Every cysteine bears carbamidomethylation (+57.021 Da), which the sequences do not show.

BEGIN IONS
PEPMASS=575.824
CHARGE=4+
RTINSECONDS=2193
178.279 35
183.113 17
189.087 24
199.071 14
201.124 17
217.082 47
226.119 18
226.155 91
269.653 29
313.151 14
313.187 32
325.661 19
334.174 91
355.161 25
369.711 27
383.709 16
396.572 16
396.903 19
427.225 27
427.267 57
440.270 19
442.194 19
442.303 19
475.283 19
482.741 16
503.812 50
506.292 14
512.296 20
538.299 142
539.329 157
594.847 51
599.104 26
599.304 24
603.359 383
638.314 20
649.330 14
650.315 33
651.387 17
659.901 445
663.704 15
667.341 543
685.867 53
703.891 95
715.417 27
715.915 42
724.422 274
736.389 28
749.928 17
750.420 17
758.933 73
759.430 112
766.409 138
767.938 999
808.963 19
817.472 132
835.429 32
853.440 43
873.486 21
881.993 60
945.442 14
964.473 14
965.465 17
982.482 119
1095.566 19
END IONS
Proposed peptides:
1. KPSPQEVSELQATYRLLRGK (almost certain, 99%)
PTMs: none
Molecular formula: C101H170N30O31
Explained intensity: 90%
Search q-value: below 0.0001
Protein's organism: Homo sapiens
Precursor neutral mass: 2299.267 Da
Annotated peaks: 189.087 is internal-SE-28, 199.071 is internal-SE-18, 217.082 is internal-SE, 226.119 is internal-PQ, 226.155 is b2, 269.653 is b5(2+), 313.151 is internal-SPQ, 313.187 is b3, 325.661 is b6-17(2+), 334.174 is b6(2+), 355.161 is internal-PQE, 383.709 is b7(2+), 427.225 is b8(2+), 440.270 is y11(3+), 442.194 is internal-SPQE, 482.741 is b9-18(2+), 503.812 is y8(2+), 512.296 is y13(3+), 538.299 is b5, 539.329 is y9(2+), 594.847 is y10-17(2+), 603.359 is y10(2+), 638.314 is internal-PSPQEV, 649.330 is b6-18, 650.315 is b6-17, 651.387 is y11-17(2+), 659.901 is y11(2+), 667.341 is b6, 715.417 is y12-18(2+), 715.915 is y12-17(2+), 724.422 is y12(2+), 758.933 is y13-18(2+), 759.430 is y13-17(2+), 766.409 is b7, 767.938 is y13(2+), 808.963 is y14-17(2+), 817.472 is y14(2+), 835.429 is b8-18, 853.440 is b8, 873.486 is y15-17(2+), 881.993 is y15(2+), 964.473 is b9-18, 965.465 is b9-17, 982.482 is b9, 1095.566 is b10

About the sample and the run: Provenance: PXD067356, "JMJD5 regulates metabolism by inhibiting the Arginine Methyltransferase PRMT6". Species in the dataset: Homo sapiens and Mus musculus. Sample details: genotype: JMJD5 wild type. Digestion was done with trypsin. Precursors were fragmented using HCD; instrument: Orbitrap Fusion Lumos.